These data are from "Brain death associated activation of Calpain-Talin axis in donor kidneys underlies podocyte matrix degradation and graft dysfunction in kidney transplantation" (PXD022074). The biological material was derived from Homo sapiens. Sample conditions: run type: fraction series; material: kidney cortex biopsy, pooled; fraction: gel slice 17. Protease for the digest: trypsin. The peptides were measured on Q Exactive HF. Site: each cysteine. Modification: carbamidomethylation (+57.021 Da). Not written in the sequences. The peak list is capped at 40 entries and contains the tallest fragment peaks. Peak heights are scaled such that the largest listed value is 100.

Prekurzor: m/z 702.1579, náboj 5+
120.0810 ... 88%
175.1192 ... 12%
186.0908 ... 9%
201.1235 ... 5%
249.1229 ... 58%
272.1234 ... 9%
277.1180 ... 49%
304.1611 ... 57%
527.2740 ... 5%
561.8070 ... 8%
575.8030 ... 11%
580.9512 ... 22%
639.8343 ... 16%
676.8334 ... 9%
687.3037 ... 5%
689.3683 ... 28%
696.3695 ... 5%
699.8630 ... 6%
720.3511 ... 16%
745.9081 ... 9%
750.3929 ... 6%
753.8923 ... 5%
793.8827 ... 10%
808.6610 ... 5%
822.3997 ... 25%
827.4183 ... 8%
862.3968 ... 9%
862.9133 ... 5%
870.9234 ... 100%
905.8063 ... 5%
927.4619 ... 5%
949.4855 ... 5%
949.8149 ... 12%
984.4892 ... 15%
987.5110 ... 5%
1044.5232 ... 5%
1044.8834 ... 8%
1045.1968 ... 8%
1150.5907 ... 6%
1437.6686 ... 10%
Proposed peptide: FEVGDIMLIRDHINLPGFSGQNPLRGPNDER - 99%
Modified residues: none; Molecular formula: C153H240N46O47S; Calculated mass: 3505.7525 Da; Error: +0.2 ppm; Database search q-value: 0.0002; From protein: Purine nucleoside phosphorylase (PNP, P00491); Location: 124-154; Protein's organism: Homo sapiens; Neutral mass: 3505.753 Da; Residues the ladder does not order: F1-E2, G4-I6, L8-I13, G20-N22, P23-R25, G26-D29
Fragment matches:
120.0810 ... 88% imm F
175.1192 ... 12% y1+
186.0908 ... 9% unassigned
201.1235 ... 5% unassigned
249.1229 ... 58% a2+
272.1234 ... 9% internal-VGD
277.1180 ... 49% b2+
304.1611 ... 57% y2+
527.2740 ... 5% y9++
561.8070 ... 8% unassigned
575.8030 ... 11% unassigned
580.9512 ... 22% y16+++
639.8343 ... 16% unassigned
676.8334 ... 9% y12++
687.3037 ... 5% y6+
689.3683 ... 28% unassigned
696.3695 ... 5% unassigned
699.8630 ... 6% unassigned
720.3511 ... 16% y13++
745.9081 ... 9% unassigned
750.3929 ... 6% unassigned
753.8923 ... 5% unassigned
793.8827 ... 10% y14++
808.6610 ... 5% unassigned
822.3997 ... 25% y15++
827.4183 ... 8% b14++
862.3968 ... 9% unassigned
862.9133 ... 5% unassigned
870.9234 ... 100% y16++
905.8063 ... 5% y24+++
927.4619 ... 5% y17++
949.4855 ... 5% y25+++
949.8149 ... 12% y25+++ iso1
984.4892 ... 15% y18++
987.5110 ... 5% unassigned
1044.5232 ... 5% y28+++
1044.8834 ... 8% unassigned
1045.1968 ... 8% unassigned
1150.5907 ... 6% unassigned
1437.6686 ... 10% unassigned